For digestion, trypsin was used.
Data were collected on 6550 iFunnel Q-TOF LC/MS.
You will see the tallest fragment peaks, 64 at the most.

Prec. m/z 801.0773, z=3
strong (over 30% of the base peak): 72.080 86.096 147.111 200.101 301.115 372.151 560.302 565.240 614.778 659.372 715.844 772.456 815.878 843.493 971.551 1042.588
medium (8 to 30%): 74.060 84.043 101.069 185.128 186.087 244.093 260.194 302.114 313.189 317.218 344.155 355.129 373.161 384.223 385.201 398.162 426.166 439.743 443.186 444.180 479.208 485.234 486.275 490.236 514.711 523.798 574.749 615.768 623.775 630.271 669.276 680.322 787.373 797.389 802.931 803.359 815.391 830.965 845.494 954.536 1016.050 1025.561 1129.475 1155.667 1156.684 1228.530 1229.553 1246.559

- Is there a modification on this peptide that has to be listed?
  No, nothing to report.

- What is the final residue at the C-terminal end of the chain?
  Lysine, K.

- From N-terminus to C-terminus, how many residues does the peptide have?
  25 residues.

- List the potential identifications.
  ANDAAGDGTTTATVLAQAIVNEGLK (very high, 99%)

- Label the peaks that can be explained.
  y1 147.111
y1(2+) 74.060
y2 260.194
y3 317.218
y5 560.302
y6 659.372
y7 772.456
y8 843.493
y9 971.551
y9(2+) 486.275
y10 1042.588
y11 1155.667
b2 186.087
b3 301.115
b4 372.151
b5 443.186
b14 1246.559
y9-17 954.536
y10-17 1025.561
b4-17 355.129
b5-17 426.166
b13-18 1129.475
b14-18 1228.530
a4 344.155
internal LA 185.128
internal AQ 200.101
internal NE 244.093
internal LAQ 313.189
internal LAQA 384.223
V immonium 72.080
E-18 immonium 84.043
L/I immonium 86.096